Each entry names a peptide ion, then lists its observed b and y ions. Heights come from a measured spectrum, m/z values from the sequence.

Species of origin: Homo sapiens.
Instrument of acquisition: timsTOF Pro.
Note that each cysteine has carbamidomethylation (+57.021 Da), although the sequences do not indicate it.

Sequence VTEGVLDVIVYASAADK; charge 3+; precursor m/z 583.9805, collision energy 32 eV
* 333.177   1.00 <y3>
* 387.187   0.48 <b4>
* 404.214   0.68 <y4>
* 486.256   0.44 <b5>
* 491.246   0.17 <y5>
* 562.283   0.35 <y6>
* 714.367   0.57 <b7>
* 725.346   0.24 <y7>
* 813.435   0.45 <b8>
* 824.415   0.61 <y8>
* 926.519   0.33 <b9>
* 937.499   0.36 <y9>

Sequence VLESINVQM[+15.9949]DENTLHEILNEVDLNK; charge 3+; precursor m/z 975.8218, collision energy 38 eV
* 429.234   0.34 <b4>
* 542.318   0.48 <b5>
* 656.361   0.30 <b6>
* 662.349   0.69 <y11++>
* 717.378   0.33 <y6>
* 755.430   0.34 <b7>
* 826.436   0.51 <y14++>
* 831.421   0.65 <y7>
* 883.488   0.44 <b8>
* 890.957   0.88 <y15++>
* 944.505   0.62 <y8>
* 948.471   0.52 <y16++>
* 1021.989   0.53 <y17++>
* 1086.018   0.66 <y18++>
* 1105.044   0.40 <b19++>
* 1145.551   0.39 <b10>
* 1192.574   0.60 <y20++>
* 1292.632   1.00 <y22++>
* 1357.153   0.36 <y23++>

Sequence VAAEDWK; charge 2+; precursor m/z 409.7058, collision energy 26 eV
* 242.150   0.13 <b3>
* 333.192   0.29 <y2>
* 448.219   0.17 <y3>
* 486.219   0.13 <b5>
* 577.262   0.21 <y4>
* 648.299   1.00 <y5>
* 719.336   0.92 <y6>

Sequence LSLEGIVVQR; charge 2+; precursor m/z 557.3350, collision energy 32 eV
* 303.178   0.19 <y2>
* 402.246   0.28 <y3>
* 501.314   0.37 <y4>
* 613.356   0.14 <b6>
* 614.398   0.21 <y5>
* 671.420   0.76 <y6>
* 800.462   1.00 <y7>
* 913.547   0.70 <y8>
* 1000.579   0.41 <y9>